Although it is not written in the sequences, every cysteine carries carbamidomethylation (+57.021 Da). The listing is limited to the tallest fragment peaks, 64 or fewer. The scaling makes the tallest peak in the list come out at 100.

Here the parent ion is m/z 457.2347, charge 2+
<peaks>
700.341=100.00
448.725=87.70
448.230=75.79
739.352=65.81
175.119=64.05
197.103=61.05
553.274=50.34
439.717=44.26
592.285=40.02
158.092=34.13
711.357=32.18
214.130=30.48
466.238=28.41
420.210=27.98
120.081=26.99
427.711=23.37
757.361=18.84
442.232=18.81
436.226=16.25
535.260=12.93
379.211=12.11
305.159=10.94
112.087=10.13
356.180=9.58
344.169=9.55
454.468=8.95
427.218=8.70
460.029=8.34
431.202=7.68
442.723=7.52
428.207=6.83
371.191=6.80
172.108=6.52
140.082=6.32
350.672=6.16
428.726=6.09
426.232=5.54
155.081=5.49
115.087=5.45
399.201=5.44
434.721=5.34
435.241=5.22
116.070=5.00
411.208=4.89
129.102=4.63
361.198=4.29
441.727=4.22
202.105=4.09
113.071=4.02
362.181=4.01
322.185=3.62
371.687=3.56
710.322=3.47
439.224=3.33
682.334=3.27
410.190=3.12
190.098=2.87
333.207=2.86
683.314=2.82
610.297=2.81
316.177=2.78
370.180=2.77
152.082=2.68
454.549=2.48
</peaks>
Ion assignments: 175.119 -> y1 +R | 322.185 -> y2 +F | 379.211 -> y3 +G | 466.238 -> y4 +S | 553.274 -> y5 +S | 700.341 -> y6 +F | 350.672 -> y6++ | 428.726 -> y7++ +R | 214.130 -> b2 +GR | 361.198 -> b3 +F | 448.230 -> b4 +S | 535.260 -> b5 +S | 592.285 -> b6 +G | 739.352 -> b7 +F | 370.180 -> b7++ | 158.092 -> y1-NH3 | 305.159 -> y2-NH3 | 362.181 -> y3-NH3 | 682.334 -> y6-H2O | 683.314 -> y6-NH3 | 420.210 -> y7-NH3++ | 197.103 -> b2-NH3 | 344.169 -> b3-NH3 | 431.202 -> b4-NH3 | 333.207 -> a3 | 711.357 -> a7 | 448.725 -> precursor-NH3++ | 112.087 -> Imm-R-NH3 | 120.081 -> Imm-F
Sequence: GRFSSGFR (prob. 99%)
Chemical formula: C40H60N14O11
Share of listed intensity explained: 75%
Cleavages seen: 7 of 7
Precursor neutral mass: 912.455 Da
Residues the ladder does not order: none

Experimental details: Acquired with HCD fragmentation. These are synthetic peptides, not a digest.